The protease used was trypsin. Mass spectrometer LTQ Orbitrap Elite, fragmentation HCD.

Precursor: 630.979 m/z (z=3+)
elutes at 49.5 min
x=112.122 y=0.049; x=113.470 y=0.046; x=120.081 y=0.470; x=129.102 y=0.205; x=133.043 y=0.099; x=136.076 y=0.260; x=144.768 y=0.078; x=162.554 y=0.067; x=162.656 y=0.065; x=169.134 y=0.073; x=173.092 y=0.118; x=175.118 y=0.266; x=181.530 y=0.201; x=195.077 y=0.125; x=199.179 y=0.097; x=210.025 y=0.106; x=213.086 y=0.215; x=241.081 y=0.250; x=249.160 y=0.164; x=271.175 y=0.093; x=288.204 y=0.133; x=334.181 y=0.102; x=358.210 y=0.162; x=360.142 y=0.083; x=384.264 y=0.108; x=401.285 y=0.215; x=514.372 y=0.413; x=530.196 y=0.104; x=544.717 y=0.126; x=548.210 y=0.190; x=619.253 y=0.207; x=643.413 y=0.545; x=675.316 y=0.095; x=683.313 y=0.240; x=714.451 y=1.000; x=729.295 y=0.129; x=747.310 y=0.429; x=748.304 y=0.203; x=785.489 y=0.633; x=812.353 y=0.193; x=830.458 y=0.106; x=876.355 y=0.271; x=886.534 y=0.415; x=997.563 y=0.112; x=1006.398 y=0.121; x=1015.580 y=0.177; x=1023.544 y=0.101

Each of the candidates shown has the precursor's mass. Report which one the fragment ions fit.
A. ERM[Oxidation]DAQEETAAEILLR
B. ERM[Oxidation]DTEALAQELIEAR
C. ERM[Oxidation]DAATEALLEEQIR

Option: A; peptide: ERM[Oxidation]DAQEETAAEILLR.

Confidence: 99%
Labelled peaks: 175.118 y1, 288.204 y2, 401.285 y3, 514.372 y4, 643.413 y5, 714.451 y6, 785.489 y7, 886.534 y8, 1015.580 y9, 548.210 b4, 619.253 b5, 747.310 b6, 876.355 b7, 271.175 y2-NH3, 384.264 y3-NH3, 997.563 y9-H2O, 530.196 b4-H2O, 683.313 b6-CH4SO, 729.295 b6-H2O, 812.353 b7-CH4SO, 544.717 b9-H2O(2+), 173.092 internal TA, 360.142 internal EET